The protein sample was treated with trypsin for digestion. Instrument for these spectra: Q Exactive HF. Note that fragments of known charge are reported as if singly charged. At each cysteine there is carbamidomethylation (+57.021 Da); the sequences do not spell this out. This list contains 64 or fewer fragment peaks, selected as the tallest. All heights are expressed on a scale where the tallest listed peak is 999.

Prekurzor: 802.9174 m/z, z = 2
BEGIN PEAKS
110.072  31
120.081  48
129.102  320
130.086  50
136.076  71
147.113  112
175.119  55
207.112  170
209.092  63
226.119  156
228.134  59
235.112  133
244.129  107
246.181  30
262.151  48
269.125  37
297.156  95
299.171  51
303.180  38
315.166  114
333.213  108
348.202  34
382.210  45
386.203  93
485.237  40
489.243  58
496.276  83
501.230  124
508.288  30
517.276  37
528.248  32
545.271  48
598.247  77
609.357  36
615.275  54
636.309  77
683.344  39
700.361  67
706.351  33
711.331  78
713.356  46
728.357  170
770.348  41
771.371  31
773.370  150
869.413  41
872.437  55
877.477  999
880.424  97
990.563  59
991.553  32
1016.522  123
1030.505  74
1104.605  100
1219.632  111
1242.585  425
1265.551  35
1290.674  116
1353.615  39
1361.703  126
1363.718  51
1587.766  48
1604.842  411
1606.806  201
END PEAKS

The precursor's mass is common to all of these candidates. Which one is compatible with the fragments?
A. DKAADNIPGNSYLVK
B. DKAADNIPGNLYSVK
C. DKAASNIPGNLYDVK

The answer is B, DKAADNIPGNLYSVK. Count of matched b and y ions: 15 for A, 17 for B and 9 for C.

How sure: firm
Assigned peaks: 877.477 is y8 | 129.102 is y1-H2O | 728.357 is b7 | 226.119 is b2-H2O | 1361.703 is y13 | 501.230 is b5 | 1290.674 is y12 | 315.166 is b3 | 147.113 is y1 | 1219.632 is y11 | 333.213 is y3 | 244.129 is b2 | 1104.605 is y10 | 297.156 is b3-H2O | 386.203 is b4 | 496.276 is y4 | 711.331 is b7-NH3 | 598.247 is b6-NH3 | 136.076 is immonium Y | 700.361 is a7 | 228.134 is int(NI) | 990.563 is y9 | 615.275 is b6 | 130.086 is y1-NH3 | 545.271 is int(PGNLY) | 382.210 is int(NIPG) | 269.125 is int(PGN) | 609.357 is y5 | 246.181 is y2